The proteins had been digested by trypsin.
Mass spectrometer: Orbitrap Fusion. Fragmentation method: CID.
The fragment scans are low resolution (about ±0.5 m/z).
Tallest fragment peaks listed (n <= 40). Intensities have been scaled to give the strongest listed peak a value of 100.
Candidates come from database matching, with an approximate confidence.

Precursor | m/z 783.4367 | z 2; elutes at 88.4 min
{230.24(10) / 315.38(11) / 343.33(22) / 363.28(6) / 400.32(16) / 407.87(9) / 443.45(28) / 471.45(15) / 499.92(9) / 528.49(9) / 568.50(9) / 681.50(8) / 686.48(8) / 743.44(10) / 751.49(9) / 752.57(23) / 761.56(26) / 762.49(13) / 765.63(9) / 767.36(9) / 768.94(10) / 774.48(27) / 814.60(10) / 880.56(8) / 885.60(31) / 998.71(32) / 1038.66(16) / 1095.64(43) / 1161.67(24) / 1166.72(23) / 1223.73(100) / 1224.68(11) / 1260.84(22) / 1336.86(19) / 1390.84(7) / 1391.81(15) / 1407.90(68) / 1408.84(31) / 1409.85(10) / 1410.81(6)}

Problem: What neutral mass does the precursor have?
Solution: It comes to 1564.859 Da, via (m/z − 1.00728) × 2.

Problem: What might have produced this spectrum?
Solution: [TMT6plex]-IGAGGTGAALYVMR (99%)

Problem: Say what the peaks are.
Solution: a1 = 315.38; b1 = 343.33; b2 = 400.32; a3 = 443.45; b3 = 471.45; b4 = 528.49; y4 = 568.50; y5 = 681.50; b6 = 686.48; b7 = 743.44; y6 = 752.57; prec-H2O++ = 774.48; b8 = 814.60; y8 = 880.56; b9 = 885.60; b10 = 998.71; y10 = 1038.66; y11 = 1095.64; b11 = 1161.67; y12 = 1166.72; y13 = 1223.73; y13 isotope = 1224.68; b12 = 1260.84; b13 = 1391.81

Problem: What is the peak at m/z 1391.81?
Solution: The signal at m/z 1391.81 is annotated b13: the first 13 residues (IGAGGTGAALYVM), charge 1+.